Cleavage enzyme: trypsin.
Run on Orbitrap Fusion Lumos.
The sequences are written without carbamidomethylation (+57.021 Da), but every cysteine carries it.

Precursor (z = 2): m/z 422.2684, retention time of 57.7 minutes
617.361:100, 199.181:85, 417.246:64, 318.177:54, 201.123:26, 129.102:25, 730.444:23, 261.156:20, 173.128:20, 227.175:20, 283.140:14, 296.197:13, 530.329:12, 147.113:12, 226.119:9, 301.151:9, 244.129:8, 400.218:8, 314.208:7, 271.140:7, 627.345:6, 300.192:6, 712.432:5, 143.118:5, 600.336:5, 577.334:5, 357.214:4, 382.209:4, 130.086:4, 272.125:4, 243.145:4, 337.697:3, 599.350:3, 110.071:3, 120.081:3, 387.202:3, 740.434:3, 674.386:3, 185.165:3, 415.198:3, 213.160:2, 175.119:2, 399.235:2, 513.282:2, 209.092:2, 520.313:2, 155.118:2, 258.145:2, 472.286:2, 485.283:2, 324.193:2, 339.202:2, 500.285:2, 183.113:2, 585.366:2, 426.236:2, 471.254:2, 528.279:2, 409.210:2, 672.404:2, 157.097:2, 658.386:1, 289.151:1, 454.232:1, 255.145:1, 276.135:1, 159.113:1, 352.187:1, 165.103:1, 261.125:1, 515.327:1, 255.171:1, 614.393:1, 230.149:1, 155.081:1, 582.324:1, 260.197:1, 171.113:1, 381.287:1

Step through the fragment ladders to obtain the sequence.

With m/z 422.2684 and charge 2+, the precursor has a neutral mass of 842.522 Da.

y ladder (C-terminus first), start = water + proton (19.018):
y1 147.113: +128.095 = K
y2 261.156: +114.043 = N
y3 318.177: +57.021 = G
y4 417.246: +99.069 = V
y5 530.329: +113.083 = L/I
y6 617.361: +87.032 = S
y7 730.444: +113.083 = L/I
Delta mass, final y ion to intact peptide (MH+): 113.09 = L/I

b-ion series, N-terminus onward, starting at 1.007 (a proton):
b2 227.175: +226.168 = tentatively L/I + L/I
b3 314.208: +87.033 = S

The matched peptide reads LLSIVGNK and has a calculated mass of 842.523 Da. The ladders do not distinguish L from I.

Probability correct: 0.98
What each peak is: y1-H2O (129.102) | y1-NH3 (130.086) | y1 (147.113) | internal VG (157.097) | internal LS-CO (173.128) | internal LS-H2O (183.113) | internal IV-CO (185.165) | a2 (199.181) | internal LS (201.123) | internal IV (213.160) | b2 (227.175) | y2-H2O (243.145) | y2-NH3 (244.129) | y2 (261.156) | internal VGN (271.140) | b3-H2O (296.197) | internal SIV (300.192) | y3-NH3 (301.151) | b3 (314.208) | y3 (318.177) | y7-NH3²⁺ (357.214) | y4-H2O (399.235) | y4-NH3 (400.218) | y4 (417.246) | y5 (530.329) | y6-H2O (599.350) | y6-NH3 (600.336) | y6 (617.361) | y7-H2O (712.432) | y7 (730.444)